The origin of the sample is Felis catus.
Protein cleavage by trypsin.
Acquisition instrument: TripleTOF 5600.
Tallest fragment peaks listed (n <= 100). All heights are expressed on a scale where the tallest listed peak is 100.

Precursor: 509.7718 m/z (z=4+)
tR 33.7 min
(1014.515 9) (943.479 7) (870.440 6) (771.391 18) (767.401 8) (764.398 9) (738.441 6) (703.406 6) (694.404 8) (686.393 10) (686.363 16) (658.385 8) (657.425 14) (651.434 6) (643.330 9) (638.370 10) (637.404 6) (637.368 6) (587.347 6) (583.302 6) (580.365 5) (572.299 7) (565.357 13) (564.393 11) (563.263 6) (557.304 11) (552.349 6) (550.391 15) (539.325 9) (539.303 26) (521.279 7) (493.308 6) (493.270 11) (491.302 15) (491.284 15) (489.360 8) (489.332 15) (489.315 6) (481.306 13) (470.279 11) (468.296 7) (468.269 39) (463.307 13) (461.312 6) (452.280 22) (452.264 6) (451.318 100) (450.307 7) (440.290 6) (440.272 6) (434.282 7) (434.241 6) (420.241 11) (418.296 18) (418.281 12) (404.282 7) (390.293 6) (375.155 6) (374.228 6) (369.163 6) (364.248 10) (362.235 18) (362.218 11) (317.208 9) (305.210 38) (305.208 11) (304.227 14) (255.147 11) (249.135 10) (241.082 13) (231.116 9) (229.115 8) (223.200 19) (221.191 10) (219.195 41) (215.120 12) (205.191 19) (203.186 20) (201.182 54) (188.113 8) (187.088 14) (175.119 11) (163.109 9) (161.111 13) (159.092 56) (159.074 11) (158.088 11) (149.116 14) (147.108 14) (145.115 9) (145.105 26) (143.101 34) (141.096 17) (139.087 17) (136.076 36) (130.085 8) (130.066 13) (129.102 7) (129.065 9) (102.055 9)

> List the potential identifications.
{"(+304.21)-YAFQEALNSAGEK(+304.21)": "99%"}

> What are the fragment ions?
102.055 -> imm E, 136.076 -> imm Y, 305.210 -> cleaved tag, 451.318 -> y(1), 468.269 -> b(1), 539.303 -> b(2), 580.365 -> y(2), 658.385 -> a(3), 686.393 -> b(3), 943.479 -> b(5), 1014.515 -> b(6)

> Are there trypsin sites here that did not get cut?
It has none.

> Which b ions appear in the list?
b1, b2, b3, b5 and b6.

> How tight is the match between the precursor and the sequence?
Calc. m/z 509.7782, error -12.5 ppm.

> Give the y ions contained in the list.
y1 and y2.